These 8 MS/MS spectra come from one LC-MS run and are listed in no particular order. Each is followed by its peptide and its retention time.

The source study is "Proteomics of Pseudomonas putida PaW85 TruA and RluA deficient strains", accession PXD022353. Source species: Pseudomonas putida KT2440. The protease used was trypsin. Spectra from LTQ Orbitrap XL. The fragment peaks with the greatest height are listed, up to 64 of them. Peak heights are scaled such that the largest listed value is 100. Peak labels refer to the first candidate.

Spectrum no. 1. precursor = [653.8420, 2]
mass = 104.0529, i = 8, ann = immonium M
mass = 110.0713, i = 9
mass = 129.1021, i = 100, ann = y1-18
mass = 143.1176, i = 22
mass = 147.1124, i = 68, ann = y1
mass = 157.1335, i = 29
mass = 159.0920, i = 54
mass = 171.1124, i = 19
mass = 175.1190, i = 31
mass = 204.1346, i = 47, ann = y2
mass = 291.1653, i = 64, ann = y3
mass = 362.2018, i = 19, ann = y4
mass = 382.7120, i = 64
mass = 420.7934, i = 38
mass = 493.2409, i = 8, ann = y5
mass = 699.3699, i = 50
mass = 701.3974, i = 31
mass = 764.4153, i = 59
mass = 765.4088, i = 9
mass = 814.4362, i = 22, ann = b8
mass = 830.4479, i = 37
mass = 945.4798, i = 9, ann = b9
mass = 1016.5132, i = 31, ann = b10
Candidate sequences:
* GRETVSALMASGK - 90%
Recorded at 81.7 min

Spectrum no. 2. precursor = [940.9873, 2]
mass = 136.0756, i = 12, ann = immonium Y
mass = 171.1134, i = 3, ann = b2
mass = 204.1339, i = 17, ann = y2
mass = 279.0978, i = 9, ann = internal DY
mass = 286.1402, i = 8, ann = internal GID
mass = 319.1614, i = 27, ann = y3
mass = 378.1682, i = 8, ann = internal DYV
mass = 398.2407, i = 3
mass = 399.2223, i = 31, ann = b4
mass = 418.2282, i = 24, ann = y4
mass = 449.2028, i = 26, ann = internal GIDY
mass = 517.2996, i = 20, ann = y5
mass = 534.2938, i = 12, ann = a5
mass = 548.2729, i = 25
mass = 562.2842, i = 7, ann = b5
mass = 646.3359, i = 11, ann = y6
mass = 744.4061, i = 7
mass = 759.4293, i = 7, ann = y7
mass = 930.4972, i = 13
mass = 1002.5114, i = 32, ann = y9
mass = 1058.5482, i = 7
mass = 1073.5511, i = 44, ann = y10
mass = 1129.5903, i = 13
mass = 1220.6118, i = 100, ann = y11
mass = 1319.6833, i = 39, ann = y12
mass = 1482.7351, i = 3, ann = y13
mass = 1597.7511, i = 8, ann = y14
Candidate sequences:
* LGIDYVFANELEVVDGK - 99%
Recorded at 232.0 min

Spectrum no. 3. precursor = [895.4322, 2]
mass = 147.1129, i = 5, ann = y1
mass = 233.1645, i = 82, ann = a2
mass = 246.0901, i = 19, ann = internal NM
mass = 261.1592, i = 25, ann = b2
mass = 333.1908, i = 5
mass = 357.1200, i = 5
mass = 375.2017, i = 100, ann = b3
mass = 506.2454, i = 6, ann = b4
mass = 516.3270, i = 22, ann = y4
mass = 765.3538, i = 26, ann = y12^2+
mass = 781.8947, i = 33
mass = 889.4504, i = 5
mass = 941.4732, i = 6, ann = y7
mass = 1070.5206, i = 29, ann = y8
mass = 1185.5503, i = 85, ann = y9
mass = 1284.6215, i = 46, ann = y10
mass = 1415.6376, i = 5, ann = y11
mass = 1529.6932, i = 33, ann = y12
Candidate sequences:
* FINMVDEFYDRNVK - 99%
Recorded at 178.4 min

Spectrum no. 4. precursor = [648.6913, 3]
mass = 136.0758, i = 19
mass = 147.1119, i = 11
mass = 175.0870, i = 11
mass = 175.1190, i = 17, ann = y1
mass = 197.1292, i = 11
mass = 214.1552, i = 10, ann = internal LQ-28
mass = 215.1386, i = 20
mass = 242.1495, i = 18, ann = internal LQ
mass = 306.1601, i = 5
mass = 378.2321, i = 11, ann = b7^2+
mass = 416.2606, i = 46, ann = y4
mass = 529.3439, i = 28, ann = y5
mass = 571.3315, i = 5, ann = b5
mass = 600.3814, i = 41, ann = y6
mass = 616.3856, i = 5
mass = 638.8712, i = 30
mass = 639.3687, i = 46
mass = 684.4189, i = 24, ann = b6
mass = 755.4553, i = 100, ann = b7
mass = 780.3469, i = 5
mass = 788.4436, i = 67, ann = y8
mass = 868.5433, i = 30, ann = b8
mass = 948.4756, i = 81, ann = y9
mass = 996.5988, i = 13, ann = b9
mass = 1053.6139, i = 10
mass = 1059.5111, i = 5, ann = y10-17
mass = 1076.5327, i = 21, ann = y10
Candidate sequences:
* VRPAFLALQC[Carbamidomethyl]GMAIGLAR - 99%
Recorded at 195.7 min

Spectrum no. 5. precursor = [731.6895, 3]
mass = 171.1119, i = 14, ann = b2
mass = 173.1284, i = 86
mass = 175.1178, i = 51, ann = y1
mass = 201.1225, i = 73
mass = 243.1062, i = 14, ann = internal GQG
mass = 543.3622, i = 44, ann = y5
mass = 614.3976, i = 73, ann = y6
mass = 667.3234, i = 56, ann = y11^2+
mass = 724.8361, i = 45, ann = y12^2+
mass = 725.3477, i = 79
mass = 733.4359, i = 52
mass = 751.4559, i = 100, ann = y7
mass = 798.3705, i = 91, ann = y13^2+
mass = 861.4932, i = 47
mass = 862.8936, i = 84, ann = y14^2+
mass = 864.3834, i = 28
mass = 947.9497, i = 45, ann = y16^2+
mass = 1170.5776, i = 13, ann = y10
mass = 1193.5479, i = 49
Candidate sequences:
* IGQGIEFDYC[Carbamidomethyl]C[Carbamidomethyl]VHAALALR - 99%
Recorded at 189.9 min

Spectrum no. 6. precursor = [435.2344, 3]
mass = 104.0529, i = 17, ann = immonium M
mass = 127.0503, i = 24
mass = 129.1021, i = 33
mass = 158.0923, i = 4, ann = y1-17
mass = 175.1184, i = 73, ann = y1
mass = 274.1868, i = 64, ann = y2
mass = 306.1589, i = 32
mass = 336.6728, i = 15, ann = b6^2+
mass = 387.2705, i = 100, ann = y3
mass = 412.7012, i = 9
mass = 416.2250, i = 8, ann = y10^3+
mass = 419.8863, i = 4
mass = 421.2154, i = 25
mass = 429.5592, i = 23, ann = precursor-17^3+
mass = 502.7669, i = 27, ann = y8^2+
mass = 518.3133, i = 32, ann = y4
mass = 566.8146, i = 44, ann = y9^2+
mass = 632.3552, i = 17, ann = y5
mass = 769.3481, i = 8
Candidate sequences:
* GNKRTDNMIVR - 99%
Recorded at 37.3 min

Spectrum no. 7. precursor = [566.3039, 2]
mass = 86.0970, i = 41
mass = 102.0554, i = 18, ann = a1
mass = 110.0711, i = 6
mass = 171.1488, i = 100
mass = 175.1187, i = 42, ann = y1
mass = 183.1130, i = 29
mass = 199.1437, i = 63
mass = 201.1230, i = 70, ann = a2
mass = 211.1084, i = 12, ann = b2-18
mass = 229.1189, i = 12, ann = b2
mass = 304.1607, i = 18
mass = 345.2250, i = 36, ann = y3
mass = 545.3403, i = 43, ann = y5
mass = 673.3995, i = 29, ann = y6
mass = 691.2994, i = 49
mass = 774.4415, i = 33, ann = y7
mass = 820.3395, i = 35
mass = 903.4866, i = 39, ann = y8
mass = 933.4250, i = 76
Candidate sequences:
* EVETQTVAVR - 99%
Recorded at 52.0 min

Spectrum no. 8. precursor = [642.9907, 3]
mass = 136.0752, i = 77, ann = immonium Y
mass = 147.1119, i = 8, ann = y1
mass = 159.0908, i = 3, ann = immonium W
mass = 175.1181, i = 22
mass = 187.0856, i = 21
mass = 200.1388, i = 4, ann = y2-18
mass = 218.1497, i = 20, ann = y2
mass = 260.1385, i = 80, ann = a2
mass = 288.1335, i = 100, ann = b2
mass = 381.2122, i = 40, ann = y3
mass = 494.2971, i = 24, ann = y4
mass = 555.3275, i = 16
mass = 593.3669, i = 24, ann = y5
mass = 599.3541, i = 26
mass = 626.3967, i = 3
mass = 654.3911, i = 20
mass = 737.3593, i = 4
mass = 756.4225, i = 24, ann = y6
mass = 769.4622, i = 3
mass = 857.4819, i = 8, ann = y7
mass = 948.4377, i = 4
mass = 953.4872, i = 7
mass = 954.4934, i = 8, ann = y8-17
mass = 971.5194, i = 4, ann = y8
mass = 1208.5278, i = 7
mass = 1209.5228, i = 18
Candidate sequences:
* TWITNGPDANTYVIYAK - 99%
Recorded at 166.0 min